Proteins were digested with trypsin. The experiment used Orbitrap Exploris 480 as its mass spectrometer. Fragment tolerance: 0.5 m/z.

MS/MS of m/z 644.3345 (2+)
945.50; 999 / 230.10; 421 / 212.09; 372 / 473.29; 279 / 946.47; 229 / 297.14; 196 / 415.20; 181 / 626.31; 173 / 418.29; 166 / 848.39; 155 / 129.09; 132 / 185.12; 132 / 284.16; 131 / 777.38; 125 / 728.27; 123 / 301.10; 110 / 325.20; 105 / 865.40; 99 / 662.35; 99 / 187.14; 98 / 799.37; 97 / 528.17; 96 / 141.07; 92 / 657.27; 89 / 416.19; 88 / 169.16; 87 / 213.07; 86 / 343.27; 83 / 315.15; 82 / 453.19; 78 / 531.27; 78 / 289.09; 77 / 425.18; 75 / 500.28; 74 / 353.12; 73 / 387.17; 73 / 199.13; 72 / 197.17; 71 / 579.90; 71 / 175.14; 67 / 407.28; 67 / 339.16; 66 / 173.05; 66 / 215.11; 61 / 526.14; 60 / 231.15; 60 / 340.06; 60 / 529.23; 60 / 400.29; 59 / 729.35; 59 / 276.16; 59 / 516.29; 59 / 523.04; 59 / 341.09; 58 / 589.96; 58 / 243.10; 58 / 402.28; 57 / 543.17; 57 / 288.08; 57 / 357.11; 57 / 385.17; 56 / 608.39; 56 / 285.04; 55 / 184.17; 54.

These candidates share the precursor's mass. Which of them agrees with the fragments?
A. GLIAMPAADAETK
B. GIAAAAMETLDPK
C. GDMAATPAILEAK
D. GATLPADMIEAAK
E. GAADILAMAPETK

Best fit: D
Number of matched b and y ions: 2 for A, 1 for B, 1 for C, 14 for D and 4 for E.

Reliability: firm
Assignments: y9 at 945.50, b3 at 230.10, b3-H2O at 212.09, y9 2+ at 473.29, y9 M+1 at 946.47, b7 at 626.31, y4 at 418.29, y8 at 848.39, b2 at 129.09, y7 at 777.38, b4-H2O at 325.20, y6 at 662.35, b4 at 343.27, a4 at 315.15, y5 at 531.27, y3 at 289.09, y4-H2O at 400.29, b7-H2O at 608.39